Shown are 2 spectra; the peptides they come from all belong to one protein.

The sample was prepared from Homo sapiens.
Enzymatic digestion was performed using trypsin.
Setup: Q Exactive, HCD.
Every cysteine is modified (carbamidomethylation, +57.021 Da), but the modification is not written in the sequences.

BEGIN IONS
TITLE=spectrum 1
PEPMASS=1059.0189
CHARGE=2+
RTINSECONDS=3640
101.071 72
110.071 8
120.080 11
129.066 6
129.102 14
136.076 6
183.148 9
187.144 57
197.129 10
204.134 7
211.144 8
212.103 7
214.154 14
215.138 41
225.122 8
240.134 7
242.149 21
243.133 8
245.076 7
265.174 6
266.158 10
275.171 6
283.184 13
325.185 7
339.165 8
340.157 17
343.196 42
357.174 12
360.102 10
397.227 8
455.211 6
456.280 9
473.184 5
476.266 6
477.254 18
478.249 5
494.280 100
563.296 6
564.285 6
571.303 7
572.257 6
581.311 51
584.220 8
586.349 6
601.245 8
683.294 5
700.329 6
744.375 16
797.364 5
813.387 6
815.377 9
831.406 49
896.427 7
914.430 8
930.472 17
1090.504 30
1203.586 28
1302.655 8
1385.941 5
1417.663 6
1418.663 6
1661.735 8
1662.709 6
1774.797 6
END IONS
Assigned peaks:
imm Q	101.071
imm Y	136.076
a2	187.144
b2-H2O	197.129
int PN	212.103
int LQ-CO	214.154
b2	215.138
int LQ	242.149
int DE	245.076
y2-H2O	265.174
y2-NH3	266.158
y2	283.184
b3-H2O	325.185
b3	343.196
int QLD	357.174
int DED	360.102
y3	397.227
b4	456.280
int LDED	473.184
y4-H2O	476.266
y4-NH3	477.254
y4	494.280
y5-H2O	563.296
y5-NH3	564.285
b5	571.303
y5	581.311
y6	744.375
b7-H2O	797.364
y7-H2O	813.387
b7	815.377
y7	831.406
b8-H2O	896.427
y8	930.472
y9	1090.504
y10	1203.586
y11	1302.655
y14	1661.735
Peptide candidates:
1. TLQLDEDVLCVSYSPNQK(+8) (prob. 99%)

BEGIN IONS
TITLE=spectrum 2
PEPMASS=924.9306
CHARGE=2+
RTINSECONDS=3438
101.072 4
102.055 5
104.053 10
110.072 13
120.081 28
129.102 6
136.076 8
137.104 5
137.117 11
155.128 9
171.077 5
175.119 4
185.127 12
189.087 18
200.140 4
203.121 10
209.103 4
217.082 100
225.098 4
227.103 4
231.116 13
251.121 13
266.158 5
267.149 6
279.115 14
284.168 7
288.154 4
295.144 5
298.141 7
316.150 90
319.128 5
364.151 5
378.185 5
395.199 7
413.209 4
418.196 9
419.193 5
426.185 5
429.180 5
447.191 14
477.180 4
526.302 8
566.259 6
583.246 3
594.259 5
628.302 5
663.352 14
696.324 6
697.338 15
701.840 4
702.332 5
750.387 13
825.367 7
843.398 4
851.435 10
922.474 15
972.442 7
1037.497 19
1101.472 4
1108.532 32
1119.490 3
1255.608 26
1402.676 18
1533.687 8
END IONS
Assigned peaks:
imm E	102.055
imm M	104.053
imm H	110.072
imm F	120.081
y1-H2O	137.117
y1	155.128
a2	189.087
int VM-CO	203.121
b2	217.082
int SH	225.098
int VM	231.116
int MF-CO	251.121
y2-H2O	266.158
int FF-CO	267.149
int MF	279.115
y2	284.168
a3	288.154
int FF	295.144
b3-H2O	298.141
b3	316.150
int VMF	378.185
y3-H2O	395.199
y3	413.209
a4	419.193
int MFF	426.185
b4-H2O	429.180
b4	447.191
y4	526.302
b5	594.259
y11++	628.302
y5	663.352
y12++	701.840
y6	750.387
y7	851.435
y8	922.474
y9	1037.497
y10	1108.532
y11	1255.608
y12	1402.676
Peptide candidates:
1. SEVMFFADATSHLEEK(+8) (prob. 99%)

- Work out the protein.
  WD repeat-containing protein 3 (WDR3, Q9UNX4).

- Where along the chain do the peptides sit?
  TLQLDEDVLCVSYSPNQK (545-562), SEVMFFADATSHLEEK (913-928).

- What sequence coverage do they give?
  34 of 943 residues; coverage 4%.